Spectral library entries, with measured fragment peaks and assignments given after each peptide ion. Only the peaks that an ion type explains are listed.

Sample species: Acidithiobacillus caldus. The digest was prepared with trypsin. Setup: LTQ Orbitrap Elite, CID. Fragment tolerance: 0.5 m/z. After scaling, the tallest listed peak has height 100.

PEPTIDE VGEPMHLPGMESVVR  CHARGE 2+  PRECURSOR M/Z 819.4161
460.30 8 y4
623.35 5 a6
651.32 12 b6
652.32 3 b6 M+1
677.05 45 y12^2
720.42 3 y6
732.66 8 b14^2 or y13-H2O^2
736.43 9 a7
746.41 6 b7-H2O
764.42 46 b7
765.38 13 b7 M+1
810.72 28 prec-H2O^2
874.48 100 y8
875.49 32 y8 M+1
987.64 22 y9
988.60 8 y9 M+1
1124.71 10 y10
1125.65 6 y10 M+1
Certainty: almost certain, 99%

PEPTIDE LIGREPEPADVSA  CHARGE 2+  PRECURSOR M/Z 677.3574
199.22 2 a2
227.20 2 b2
276.13 2 y3
284.21 2 b3
440.40 3 b4
539.82 19 b10^2
559.27 26 y6
560.24 5 y6 M+1
569.35 7 b5
570.25 2 b5 M+1
589.38 100 b11^2
624.12 11 b12-H2O^2
632.95 52 b12^2
666.46 2 b6
668.33 17 prec-H2O^2
785.48 4 y8
786.48 2 y8 M+1
795.39 31 b7
796.42 9 b7 M+1
963.48 6 b9
964.50 3 b9 M+1
1078.68 10 b10
1079.67 4 b10 M+1
1127.67 7 y11
1128.69 3 y11 M+1
1177.68 4 b11
1178.75 3 b11 M+1
Certainty: almost certain, 99%

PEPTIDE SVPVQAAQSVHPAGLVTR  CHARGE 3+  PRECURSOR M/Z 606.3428
488.33 3 y4
489.50 1 y4 M+1
544.46 100 y16^3
635.41 5 b7-H2O
636.45 2 b7-H2O M+1
717.98 2 y14^2
816.23 14 y16^2
Certainty: almost certain, 99%

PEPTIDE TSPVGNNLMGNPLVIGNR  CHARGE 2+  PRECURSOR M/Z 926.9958
346.17 9 y3
459.22 21 y4
460.23 3 y4 M+1
538.37 4 b6-H2O
558.33 9 y5
766.39 5 b8-NH3
768.47 29 y7
769.38 4 y7 M+1
833.09 100 y16^2
876.56 5 y17^2
882.54 10 y8
897.41 9 b9-NH3
918.21 11 prec-H2O^2
939.52 24 y9
940.55 7 y9 M+1
1067.41 4 b11-H2O
1068.49 6 b11-NH3
1070.61 21 y10
1071.53 5 y10 M+1
1377.69 5 b14-NH3
1468.74 7 y14
1469.89 3 y14 M+1
1490.91 4 b15-NH3
1507.77 12 b15
1508.90 4 b15 M+1
Certainty: almost certain, 99%

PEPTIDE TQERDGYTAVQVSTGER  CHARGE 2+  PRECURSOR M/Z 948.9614
445.15 6 y4-NH3
515.27 13 b4
532.22 8 y5-NH3
549.27 18 y5
630.28 82 b5
648.36 13 y6
758.46 7 y7-H2O
759.40 9 y7-NH3
770.08 89 y14^2
776.43 28 y7
777.45 7 y7 M+1
834.48 12 y15^2
850.40 9 b7
875.51 20 y8
876.49 8 y8 M+1
933.53 5 b8-H2O
934.33 10 b8-NH3
940.27 85 prec-H2O^2
1022.52 9 b9
1047.56 23 y10
1048.58 8 y10 M+1
1093.60 11 a10
1121.55 25 b10
1210.63 10 y11
1249.64 25 b11
1267.68 100 y12
1268.67 45 y12 M+1
1320.70 10 a12
1348.71 26 b12
1349.74 12 b12 M+1
1364.68 11 y13-H2O
1382.73 22 y13
1383.73 10 y13 M+1
1435.81 9 b13
1722.80 26 b16
1723.84 20 b16 M+1
Certainty: almost certain, 99%